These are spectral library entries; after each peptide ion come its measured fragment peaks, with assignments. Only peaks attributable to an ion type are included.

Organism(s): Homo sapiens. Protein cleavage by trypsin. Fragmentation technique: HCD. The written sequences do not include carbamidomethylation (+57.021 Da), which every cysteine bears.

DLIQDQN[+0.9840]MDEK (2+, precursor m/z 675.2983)
101.071;95 "imm Q"
102.055;110 "imm E"
129.102;192 "y1-H2O"
130.086;88 "y1-NH3"
147.113;147 "y1"
201.123;1000 "a2"
217.082;215 "int. DE-CO"
227.066;65 "int. DE-H2O"
229.118;896 "b2"
242.151;172 "int. IQ"
244.093;91 "int. QD"
245.077;601 "int. DE"
258.144;160 "y2-H2O"
276.155;241 "y2"
342.201;129 "b3"
357.176;83 "int. IQD"
362.102;35 "int. N[+0.9840]MD"
391.183;222 "y3"
490.162;30 "int. DQN[+0.9840]M"
495.697;77 "y8-H2O++"
522.224;292 "y4"
561.248;72 "y9++"
637.250;275 "y5"
747.295;37 "y6-H2O"
748.280;225 "y6-NH3"
765.310;152 "y6"
880.335;437 "y7"
990.381;133 "y8-H2O"
991.370;397 "y8-NH3"
1008.393;426 "y8"
1121.482;159 "y9"
Assignment confidence: confident

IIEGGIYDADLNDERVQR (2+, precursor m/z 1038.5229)
112.087;44 "imm R-NH3"
136.076;43 "imm Y"
175.119;373 "y1"
199.180;255 "a2"
227.175;160 "b2"
228.134;39 "int. LN"
244.092;53 "int. EGG"
303.177;58 "y2"
356.217;45 "b3"
357.176;164 "int. IEGG"
402.245;89 "y3"
442.265;57 "a5"
470.261;219 "b5"
555.350;108 "a6"
558.347;144 "y4"
583.344;112 "b6"
608.307;1000 "y10++"
665.818;57 "y11++"
669.377;38 "y5-H2O"
670.366;60 "y5-NH3"
687.389;616 "y5"
746.409;43 "b7"
747.352;62 "y12++"
785.389;50 "y6-NH3"
832.403;40 "y14++"
852.401;42 "y15-NH3++"
860.915;456 "y15++"
899.431;65 "y7-NH3"
916.458;37 "y7"
916.930;43 "y16-NH3++"
925.436;120 "y16++"
981.981;69 "y17++"
1011.529;64 "y8-H2O"
1012.520;88 "y8-NH3"
1029.540;459 "y8"
1030.012;366 "prec-NH3++"
1047.498;145 "b10"
1127.546;56 "y9-NH3"
1144.571;41 "y9"
1197.595;36 "y10-H2O"
1198.587;71 "y10-NH3"
1215.607;197 "y10"
1313.611;62 "y11-NH3"
1389.657;74 "b13"
1476.673;120 "y12-NH3"
1493.694;41 "y12"
1901.930;58 "b17"
Assignment confidence: confident